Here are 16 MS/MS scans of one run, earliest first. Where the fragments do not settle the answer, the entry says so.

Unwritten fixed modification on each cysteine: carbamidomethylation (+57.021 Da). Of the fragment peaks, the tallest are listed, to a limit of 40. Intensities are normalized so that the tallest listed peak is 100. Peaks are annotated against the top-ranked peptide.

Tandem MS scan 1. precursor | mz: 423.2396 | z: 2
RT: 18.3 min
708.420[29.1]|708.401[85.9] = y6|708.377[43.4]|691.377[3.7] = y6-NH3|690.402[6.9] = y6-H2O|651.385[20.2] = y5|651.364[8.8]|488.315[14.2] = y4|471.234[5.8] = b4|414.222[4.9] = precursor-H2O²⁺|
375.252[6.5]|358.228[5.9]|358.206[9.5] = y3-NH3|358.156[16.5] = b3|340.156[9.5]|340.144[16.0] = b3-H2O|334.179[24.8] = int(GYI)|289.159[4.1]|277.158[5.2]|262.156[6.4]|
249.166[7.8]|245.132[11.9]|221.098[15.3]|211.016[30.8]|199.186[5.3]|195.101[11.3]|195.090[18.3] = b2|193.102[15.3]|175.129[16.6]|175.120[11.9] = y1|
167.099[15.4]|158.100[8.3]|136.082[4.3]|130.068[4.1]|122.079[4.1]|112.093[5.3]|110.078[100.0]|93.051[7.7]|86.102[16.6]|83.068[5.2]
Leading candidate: HGYILSR
Probability correct: 99%
Formula: C38H60N12O10; Calculated monoisotopic mass: 844.4555 Da; Mass error: +10.8 ppm; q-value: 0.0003

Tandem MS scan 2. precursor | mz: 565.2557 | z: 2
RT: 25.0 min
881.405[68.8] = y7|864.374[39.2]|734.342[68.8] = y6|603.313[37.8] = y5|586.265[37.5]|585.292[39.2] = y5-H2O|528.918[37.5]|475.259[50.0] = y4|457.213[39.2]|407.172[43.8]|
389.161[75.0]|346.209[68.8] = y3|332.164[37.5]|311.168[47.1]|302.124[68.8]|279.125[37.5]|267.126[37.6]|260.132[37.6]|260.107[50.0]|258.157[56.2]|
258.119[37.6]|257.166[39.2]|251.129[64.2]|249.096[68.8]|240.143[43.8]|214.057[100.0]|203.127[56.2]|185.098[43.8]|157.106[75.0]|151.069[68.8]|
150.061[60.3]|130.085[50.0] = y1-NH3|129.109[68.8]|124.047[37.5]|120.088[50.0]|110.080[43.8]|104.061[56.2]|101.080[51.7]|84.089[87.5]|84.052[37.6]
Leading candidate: TM(ox)FMQEAQK
Probability correct: 99%
Formula: C47H76N12O16S2; Calculated monoisotopic mass: 1128.4944 Da; Mass error: +2.2 ppm; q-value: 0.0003

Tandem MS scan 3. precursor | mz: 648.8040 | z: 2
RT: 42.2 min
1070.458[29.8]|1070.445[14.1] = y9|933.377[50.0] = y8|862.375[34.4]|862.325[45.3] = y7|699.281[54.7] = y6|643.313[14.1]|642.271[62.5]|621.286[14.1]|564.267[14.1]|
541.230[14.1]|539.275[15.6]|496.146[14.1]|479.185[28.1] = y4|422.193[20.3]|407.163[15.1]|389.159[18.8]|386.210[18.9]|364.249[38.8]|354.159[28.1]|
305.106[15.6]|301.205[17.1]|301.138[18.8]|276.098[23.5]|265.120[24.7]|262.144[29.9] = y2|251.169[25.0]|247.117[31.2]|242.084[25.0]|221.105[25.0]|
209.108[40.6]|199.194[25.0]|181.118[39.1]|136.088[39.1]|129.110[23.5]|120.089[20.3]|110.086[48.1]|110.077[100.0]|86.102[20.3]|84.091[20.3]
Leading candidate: ILHAYGYGCDK
Probability correct: 99%
Formula: C58H85N15O17S; Calculated monoisotopic mass: 1295.5969 Da; Mass error: -2.6 ppm; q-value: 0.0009

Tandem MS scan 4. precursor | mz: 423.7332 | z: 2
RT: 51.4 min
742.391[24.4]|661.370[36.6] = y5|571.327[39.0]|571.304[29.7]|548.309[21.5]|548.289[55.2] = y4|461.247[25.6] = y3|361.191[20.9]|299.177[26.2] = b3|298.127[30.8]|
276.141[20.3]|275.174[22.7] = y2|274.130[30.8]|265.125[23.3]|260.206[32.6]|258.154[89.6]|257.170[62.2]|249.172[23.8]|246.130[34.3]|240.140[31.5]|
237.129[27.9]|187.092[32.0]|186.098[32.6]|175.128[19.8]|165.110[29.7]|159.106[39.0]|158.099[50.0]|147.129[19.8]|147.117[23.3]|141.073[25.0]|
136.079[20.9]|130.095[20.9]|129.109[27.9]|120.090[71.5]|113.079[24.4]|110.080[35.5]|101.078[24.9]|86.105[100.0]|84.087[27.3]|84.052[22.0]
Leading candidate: NALSWQK
Probability correct: 90%
Formula: C38H59N11O11; Calculated monoisotopic mass: 845.4396 Da; Mass error: +14.5 ppm; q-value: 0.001

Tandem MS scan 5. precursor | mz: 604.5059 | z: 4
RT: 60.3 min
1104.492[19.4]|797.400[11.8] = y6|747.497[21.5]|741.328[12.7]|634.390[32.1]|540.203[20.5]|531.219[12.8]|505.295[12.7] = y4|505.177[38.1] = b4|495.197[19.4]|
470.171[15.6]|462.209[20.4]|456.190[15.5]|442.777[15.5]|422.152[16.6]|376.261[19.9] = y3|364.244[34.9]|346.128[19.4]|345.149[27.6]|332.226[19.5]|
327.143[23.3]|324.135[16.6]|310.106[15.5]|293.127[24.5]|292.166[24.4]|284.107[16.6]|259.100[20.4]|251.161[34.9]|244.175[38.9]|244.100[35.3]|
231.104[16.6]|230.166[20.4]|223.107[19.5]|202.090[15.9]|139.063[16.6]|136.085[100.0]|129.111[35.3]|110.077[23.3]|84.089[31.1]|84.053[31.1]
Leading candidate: DQTCCGQPSYNSGYYEETKK
Probability correct: 60%

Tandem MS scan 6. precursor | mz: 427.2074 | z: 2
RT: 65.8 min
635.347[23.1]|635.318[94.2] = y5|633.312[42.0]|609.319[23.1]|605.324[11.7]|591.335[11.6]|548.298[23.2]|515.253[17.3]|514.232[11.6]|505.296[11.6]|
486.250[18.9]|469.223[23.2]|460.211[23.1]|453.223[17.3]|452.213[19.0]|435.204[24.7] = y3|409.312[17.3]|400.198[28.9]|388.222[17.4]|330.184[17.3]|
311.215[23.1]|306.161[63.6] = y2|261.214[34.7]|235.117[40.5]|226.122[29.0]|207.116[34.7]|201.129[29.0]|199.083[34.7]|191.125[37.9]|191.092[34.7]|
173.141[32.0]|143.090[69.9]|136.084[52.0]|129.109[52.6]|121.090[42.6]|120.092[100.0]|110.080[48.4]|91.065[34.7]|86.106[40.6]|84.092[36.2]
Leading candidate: SMSLEMR
Probability correct: 90%
Formula: C33H60N10O12S2; Calculated monoisotopic mass: 852.3834 Da; Mass error: +19.8 ppm; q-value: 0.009

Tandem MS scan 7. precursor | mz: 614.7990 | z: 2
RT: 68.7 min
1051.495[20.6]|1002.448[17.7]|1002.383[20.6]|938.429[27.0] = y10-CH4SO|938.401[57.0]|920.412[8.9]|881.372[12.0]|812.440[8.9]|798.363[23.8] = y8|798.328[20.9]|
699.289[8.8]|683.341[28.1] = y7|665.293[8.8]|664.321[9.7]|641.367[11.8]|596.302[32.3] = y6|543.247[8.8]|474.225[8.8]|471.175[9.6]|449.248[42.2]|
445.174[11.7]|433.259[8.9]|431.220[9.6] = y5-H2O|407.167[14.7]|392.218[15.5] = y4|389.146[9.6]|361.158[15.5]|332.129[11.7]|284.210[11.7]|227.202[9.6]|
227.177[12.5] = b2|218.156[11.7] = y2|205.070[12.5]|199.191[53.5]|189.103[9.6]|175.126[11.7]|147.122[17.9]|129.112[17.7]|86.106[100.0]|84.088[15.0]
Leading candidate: IIGM(ox)DSFGSSAK
Probability correct: 90%
Formula: C52H85N13O19S; Calculated monoisotopic mass: 1227.5805 Da; Mass error: +2.4 ppm; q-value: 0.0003

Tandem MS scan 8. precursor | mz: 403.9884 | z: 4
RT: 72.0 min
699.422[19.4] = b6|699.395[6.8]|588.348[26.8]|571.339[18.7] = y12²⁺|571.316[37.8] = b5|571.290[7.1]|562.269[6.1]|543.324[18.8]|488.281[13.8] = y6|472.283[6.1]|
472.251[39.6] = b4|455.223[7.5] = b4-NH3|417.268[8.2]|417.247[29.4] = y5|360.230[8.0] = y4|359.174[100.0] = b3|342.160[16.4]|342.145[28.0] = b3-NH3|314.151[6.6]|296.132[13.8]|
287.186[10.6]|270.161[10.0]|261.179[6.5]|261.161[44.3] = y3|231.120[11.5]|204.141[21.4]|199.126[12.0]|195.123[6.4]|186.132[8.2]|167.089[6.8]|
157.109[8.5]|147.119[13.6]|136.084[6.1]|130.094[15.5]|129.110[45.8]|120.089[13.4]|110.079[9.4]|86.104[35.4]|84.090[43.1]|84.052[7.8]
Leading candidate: RSDIVKPSELAGVGGK
Probability correct: 99%
Formula: C69H121N21O23; Calculated monoisotopic mass: 1611.8944 Da; Mass error: +18.6 ppm; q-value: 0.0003

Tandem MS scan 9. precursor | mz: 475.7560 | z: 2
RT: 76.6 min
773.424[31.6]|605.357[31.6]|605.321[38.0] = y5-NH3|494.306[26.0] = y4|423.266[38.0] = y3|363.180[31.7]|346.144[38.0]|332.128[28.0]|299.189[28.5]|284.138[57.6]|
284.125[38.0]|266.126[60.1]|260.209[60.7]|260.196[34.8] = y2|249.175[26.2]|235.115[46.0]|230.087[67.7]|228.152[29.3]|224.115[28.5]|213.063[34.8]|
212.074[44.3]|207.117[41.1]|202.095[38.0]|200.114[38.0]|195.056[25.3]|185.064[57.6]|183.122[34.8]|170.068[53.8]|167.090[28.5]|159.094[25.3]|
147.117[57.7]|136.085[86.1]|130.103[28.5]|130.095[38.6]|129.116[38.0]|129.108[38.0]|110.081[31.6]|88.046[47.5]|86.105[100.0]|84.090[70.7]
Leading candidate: DNVQAYLK
Probability correct: 90%
Formula: C42H67N11O14; Calculated monoisotopic mass: 949.4869 Da; Mass error: +11.1 ppm; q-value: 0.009

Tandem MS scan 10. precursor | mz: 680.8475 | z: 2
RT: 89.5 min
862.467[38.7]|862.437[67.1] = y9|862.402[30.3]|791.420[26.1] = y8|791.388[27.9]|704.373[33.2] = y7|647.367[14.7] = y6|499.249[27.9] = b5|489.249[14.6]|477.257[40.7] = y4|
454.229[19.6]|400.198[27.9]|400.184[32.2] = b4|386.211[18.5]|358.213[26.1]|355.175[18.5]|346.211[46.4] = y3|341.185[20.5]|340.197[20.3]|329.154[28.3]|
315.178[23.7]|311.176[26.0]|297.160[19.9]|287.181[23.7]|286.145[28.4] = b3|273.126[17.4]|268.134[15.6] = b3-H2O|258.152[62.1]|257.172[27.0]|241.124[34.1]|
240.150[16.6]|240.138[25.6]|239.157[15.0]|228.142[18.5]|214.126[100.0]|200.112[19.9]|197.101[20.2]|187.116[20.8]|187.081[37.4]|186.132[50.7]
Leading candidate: ADVNVASGGLMAQK
Probability correct: 99%
Formula: C56H97N17O20S; Calculated monoisotopic mass: 1359.6816 Da; Mass error: -0.9 ppm; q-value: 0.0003

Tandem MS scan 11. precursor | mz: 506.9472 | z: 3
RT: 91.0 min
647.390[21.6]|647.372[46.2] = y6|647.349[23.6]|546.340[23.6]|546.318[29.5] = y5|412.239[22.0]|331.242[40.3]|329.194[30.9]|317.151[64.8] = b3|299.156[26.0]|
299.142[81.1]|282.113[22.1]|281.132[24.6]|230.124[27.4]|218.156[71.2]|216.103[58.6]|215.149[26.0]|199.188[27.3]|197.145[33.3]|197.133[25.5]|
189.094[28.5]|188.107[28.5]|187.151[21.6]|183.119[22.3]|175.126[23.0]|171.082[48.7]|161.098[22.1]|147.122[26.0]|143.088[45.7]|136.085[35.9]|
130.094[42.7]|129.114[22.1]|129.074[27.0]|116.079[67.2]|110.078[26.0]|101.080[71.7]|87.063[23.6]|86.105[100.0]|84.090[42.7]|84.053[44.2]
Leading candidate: STQLLNNTTNTLAK
Probability correct: 60%

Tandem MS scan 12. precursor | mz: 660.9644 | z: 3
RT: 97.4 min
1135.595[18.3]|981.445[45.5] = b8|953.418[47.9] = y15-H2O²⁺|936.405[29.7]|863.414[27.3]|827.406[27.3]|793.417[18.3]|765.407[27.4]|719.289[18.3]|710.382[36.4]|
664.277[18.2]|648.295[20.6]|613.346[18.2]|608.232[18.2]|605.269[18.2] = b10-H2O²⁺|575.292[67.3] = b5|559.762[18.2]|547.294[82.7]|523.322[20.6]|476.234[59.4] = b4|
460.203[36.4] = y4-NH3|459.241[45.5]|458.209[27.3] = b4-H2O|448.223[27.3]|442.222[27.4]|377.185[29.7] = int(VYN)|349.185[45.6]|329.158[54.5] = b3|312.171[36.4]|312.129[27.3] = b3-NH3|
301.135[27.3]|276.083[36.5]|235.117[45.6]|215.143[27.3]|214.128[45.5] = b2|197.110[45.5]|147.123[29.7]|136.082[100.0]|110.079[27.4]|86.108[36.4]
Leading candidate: GRDFVYNEM(ox)VNYQSDK
Probability correct: 90%
Formula: C85H125N23O30S; Calculated monoisotopic mass: 1979.8683 Da; Mass error: +1.5 ppm; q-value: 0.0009

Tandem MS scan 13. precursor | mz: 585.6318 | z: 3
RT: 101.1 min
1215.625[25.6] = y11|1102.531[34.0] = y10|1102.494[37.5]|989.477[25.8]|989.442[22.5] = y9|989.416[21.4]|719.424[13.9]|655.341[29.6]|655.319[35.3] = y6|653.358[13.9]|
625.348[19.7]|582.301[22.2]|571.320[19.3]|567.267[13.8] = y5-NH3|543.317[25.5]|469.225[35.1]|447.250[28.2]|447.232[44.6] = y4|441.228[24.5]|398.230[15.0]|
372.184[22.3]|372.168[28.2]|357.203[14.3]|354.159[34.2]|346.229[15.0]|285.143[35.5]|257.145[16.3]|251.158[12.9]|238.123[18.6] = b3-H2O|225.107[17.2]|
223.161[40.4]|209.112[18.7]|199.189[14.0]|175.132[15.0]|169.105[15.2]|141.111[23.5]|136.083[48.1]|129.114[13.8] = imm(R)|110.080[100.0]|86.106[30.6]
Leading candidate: APSFHIINGYAHSNAR
Probability correct: 90%
Formula: C78H115N25O22; Calculated monoisotopic mass: 1753.8649 Da; Mass error: +5.0 ppm; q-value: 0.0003

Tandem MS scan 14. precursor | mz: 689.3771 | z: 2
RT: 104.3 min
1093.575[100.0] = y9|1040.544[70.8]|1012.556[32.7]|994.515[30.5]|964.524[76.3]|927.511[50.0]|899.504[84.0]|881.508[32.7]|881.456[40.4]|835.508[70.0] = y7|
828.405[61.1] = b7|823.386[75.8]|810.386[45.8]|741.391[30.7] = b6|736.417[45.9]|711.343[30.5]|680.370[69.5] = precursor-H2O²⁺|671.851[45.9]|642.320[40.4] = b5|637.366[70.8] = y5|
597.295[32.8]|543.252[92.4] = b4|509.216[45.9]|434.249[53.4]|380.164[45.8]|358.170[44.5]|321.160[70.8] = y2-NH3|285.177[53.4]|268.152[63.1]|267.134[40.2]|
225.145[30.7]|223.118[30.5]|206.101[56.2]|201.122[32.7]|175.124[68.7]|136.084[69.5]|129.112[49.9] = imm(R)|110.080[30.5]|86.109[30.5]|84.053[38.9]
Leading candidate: QREEVVSVLYR
Probability correct: 99%
Formula: C60H100N18O19; Calculated monoisotopic mass: 1376.7412 Da; Mass error: -1.1 ppm; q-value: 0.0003

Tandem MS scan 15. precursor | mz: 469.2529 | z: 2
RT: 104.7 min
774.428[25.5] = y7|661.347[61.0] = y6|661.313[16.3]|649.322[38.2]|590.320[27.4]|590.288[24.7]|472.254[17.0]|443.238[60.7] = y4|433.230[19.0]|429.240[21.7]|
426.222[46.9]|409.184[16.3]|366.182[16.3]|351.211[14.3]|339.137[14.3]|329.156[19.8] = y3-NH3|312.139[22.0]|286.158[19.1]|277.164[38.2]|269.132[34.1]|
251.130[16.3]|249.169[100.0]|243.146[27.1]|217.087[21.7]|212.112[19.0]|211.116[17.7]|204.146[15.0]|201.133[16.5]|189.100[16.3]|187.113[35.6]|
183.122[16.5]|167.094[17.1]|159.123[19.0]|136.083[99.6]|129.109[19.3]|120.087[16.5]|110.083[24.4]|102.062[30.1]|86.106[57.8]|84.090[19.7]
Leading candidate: YLAFPNGR
Probability correct: 90%
Formula: C44H64N12O11; Calculated monoisotopic mass: 936.4818 Da; Mass error: +10.1 ppm; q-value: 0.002

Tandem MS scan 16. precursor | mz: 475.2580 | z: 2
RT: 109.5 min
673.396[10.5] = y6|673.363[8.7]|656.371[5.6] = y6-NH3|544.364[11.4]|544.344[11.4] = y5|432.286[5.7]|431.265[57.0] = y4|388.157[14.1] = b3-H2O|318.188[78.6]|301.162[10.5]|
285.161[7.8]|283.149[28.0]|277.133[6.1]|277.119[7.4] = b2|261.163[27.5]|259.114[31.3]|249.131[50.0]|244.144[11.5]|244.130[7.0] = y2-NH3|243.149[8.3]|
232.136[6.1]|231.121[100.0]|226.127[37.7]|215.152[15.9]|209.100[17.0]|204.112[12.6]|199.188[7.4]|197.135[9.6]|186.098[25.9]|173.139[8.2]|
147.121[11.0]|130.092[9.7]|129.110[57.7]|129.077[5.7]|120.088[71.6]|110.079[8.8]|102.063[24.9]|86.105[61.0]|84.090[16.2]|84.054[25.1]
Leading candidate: EFEIIGNK
Probability correct: 90%
Formula: C43H68N10O14; Calculated monoisotopic mass: 948.4916 Da; Mass error: +10.3 ppm; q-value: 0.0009

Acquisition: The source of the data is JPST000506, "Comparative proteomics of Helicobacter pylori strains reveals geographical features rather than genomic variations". Digestion protease: trypsin.